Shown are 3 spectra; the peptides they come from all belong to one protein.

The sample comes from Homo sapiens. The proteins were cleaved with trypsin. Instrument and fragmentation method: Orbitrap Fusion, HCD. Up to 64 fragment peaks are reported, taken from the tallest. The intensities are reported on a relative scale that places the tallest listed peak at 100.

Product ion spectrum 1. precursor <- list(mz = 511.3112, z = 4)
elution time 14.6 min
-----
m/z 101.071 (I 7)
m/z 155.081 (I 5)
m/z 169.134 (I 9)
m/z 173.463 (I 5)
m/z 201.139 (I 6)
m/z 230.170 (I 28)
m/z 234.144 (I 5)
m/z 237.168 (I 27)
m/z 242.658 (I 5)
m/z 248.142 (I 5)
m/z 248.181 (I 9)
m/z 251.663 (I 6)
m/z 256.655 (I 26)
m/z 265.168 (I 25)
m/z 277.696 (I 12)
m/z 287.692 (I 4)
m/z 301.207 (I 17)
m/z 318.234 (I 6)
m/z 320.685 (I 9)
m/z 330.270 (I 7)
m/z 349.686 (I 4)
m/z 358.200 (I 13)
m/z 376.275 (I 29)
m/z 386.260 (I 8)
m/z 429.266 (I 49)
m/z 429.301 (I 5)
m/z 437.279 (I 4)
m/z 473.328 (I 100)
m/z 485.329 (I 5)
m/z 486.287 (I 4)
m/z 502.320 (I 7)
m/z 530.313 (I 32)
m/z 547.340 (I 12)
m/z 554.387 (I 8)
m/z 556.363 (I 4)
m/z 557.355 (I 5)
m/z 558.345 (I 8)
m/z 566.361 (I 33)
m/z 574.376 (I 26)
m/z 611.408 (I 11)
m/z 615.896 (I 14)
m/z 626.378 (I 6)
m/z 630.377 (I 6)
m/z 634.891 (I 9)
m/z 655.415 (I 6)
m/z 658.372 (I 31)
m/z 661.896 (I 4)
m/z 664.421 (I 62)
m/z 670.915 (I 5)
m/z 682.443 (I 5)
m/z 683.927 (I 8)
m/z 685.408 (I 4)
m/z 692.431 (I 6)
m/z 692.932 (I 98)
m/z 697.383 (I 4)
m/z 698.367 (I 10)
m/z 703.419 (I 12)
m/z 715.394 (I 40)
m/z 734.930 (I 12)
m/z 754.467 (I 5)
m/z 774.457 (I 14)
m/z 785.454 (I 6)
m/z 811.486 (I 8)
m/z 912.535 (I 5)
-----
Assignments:
m/z 376.275: y1 +K(tmt)
m/z 473.328: y2 +P
m/z 237.168: y2(2+)
m/z 574.376: y3 +T
m/z 287.692: y3(2+)
m/z 703.419: y4 +E
m/z 774.457: y5 +A
m/z 566.361: y6(2+) +K(tmt)
m/z 615.896: y7(2+) +V
m/z 664.421: y8(2+) +P
m/z 692.932: y9(2+) +G
m/z 301.207: b1 +(tmt)-A
m/z 429.266: b2 +Q
m/z 530.313: b3 +T
m/z 658.372: b4 +Q
m/z 715.394: b5 +G
m/z 634.891: b8(2+) +PVK(tmt)
m/z 734.930: b10(2+) +AE
m/z 785.454: b11(2+) +T
m/z 556.363: y3-H2O
m/z 557.355: y3-NH3
m/z 685.408: y4-H2O
m/z 655.415: y8-H2O(2+)
m/z 683.927: y9-H2O(2+)
m/z 697.383: b5-H2O
m/z 698.367: b5-NH3
m/z 626.378: b8-NH3(2+)
m/z 661.896: b9-NH3(2+)
m/z 502.320: a3
m/z 630.377: a4
m/z 155.081: int(GP)
m/z 429.301: int(K(tmt)A)
m/z 554.387: int(PVK(tmt))
m/z 558.345: int(K(tmt)AE)
m/z 611.408: int(GPVK(tmt))
m/z 754.467: int(PVK(tmt)AE)
m/z 101.071: imm Q
m/z 230.170: cleaved tag
Rank 1: (tmt)-AQTQGPVK(tmt)AETPK(tmt) (firm, 99%)

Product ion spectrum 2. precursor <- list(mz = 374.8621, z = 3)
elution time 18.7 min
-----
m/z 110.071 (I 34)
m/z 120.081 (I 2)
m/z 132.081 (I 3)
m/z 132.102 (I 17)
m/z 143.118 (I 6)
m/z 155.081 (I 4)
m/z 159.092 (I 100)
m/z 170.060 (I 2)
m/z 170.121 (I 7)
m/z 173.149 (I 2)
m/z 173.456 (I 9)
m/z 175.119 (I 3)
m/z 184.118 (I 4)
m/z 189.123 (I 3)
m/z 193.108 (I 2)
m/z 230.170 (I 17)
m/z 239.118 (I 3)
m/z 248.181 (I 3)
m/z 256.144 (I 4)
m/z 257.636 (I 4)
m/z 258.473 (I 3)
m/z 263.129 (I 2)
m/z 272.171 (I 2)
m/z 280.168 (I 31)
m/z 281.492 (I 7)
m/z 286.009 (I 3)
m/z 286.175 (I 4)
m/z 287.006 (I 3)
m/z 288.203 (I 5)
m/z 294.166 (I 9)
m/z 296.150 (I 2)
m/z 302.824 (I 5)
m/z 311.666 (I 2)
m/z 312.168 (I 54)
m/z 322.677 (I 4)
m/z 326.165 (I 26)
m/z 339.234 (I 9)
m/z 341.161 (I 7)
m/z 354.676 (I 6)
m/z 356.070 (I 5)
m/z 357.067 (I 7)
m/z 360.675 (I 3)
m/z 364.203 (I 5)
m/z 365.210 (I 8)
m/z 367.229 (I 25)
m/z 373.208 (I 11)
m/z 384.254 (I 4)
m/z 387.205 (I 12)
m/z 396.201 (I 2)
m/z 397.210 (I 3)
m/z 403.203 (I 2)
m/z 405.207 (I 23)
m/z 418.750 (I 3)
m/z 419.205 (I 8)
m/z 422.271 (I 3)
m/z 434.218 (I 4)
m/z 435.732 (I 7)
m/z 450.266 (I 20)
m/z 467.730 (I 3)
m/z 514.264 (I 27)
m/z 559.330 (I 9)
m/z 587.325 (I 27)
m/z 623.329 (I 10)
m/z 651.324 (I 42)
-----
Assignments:
m/z 132.102: y1 +I
m/z 189.123: y2 +G
m/z 286.175: y3 +P
m/z 367.229: b1 +(tmt)-H
m/z 184.118: b1(2+)
m/z 514.264: b2 +M(ox)
m/z 257.636: b2(2+)
m/z 651.324: b3 +H
m/z 326.165: b3(2+)
m/z 419.205: b4(2+) +W
m/z 467.730: b5(2+) +P
m/z 450.266: b2-CH4SO
m/z 587.325: b3-CH4SO
m/z 339.234: a1
m/z 623.329: a3
m/z 155.081: int(PG)
m/z 341.161: int(WPG)
m/z 110.071: imm H
m/z 159.092: imm W
m/z 230.170: cleaved tag
Rank 1: (tmt)-HM(ox)HWPGI (firm, 99%)

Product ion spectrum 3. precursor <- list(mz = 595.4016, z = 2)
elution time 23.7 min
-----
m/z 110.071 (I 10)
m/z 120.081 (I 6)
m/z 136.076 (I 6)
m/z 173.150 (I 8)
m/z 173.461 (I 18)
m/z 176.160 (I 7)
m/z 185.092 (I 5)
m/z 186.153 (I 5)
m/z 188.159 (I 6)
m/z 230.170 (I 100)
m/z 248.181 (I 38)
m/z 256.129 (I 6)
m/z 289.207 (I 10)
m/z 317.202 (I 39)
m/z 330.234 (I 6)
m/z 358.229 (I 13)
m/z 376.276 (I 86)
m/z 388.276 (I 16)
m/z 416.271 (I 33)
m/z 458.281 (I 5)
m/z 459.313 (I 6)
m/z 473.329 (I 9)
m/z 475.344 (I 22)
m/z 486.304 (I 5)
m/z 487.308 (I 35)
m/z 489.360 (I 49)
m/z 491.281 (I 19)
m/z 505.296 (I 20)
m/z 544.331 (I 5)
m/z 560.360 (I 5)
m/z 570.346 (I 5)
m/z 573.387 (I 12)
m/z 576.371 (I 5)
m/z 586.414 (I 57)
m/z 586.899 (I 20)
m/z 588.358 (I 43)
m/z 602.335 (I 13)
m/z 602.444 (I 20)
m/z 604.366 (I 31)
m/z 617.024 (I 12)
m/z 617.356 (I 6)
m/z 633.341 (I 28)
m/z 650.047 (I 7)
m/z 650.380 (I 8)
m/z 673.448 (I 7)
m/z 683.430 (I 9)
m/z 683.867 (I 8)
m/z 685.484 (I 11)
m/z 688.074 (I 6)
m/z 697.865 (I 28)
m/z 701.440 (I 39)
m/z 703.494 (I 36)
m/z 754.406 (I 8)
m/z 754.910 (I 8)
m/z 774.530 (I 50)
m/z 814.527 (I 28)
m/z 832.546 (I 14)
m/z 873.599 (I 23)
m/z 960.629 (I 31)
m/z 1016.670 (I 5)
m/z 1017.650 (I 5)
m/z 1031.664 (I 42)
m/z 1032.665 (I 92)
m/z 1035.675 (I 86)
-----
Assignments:
m/z 376.276: y1 +K(tmt)
m/z 489.360: y2 +L
m/z 602.444: y3 +I
m/z 703.494: y4 +T
m/z 774.530: y5 +A
m/z 873.599: y6 +V
m/z 317.202: b1 +(tmt)-S
m/z 416.271: b2 +V
m/z 487.308: b3 +A
m/z 588.358: b4 +T
m/z 701.440: b5 +I
m/z 814.527: b6 +L
m/z 685.484: y4-H2O
m/z 570.346: b4-H2O
m/z 683.430: b5-H2O
m/z 289.207: a1
m/z 388.276: a2
m/z 459.313: a3
m/z 560.360: a4
m/z 673.448: a5
m/z 230.170: cleaved tag
Rank 1: (tmt)-SVATILK(tmt) (firm, 99%)

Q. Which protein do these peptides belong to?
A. IQ domain-containing protein N (IQCN, Q9H0B3).

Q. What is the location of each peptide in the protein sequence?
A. AQTQGPVKAETPK (312-324), SVATILK (510-516), HMHWPGI (1174-1180).

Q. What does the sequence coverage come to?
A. Residues covered: 27; residues in the protein: 1180; coverage: 2%.